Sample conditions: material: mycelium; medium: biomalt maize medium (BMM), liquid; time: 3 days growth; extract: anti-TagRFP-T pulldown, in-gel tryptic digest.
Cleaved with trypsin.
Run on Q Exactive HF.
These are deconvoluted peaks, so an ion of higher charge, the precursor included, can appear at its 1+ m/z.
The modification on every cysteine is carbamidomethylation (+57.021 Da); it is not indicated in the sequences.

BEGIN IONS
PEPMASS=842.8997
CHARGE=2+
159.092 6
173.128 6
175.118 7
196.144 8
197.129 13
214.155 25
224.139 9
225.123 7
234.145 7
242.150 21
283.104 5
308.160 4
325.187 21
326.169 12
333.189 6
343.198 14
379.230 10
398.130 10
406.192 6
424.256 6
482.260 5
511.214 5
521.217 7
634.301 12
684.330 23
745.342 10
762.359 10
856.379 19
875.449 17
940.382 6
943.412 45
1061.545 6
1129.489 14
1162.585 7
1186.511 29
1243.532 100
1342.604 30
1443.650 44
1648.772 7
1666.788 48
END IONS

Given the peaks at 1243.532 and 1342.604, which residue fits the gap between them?
For a gap of 99.072, the match is valine (V), with residue mass 99.068.

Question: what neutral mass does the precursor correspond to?
1683.785 Da, calculated as (m/z − 1.00728) × 2.

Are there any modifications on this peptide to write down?
Modifications to report: none.

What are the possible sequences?
QLTVGGWSGDSTYGTR
Reliability: high

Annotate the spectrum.
159.092 [W immonium], 175.118 [y1], 214.155 [a2], 224.139 [b2-H2O], 225.123 [b2-NH3], 242.150 [b2], 325.187 [b3-H2O], 326.169 [b3-NH3], 333.189 [y3], 343.198 [b3], 424.256 [b4-H2O], 482.260 [b5-NH3], 684.330 [y6], 856.379 [y8], 943.412 [y9], 1129.489 [y10], 1186.511 [y11], 1243.532 [y12], 1342.604 [y13], 1443.650 [y14]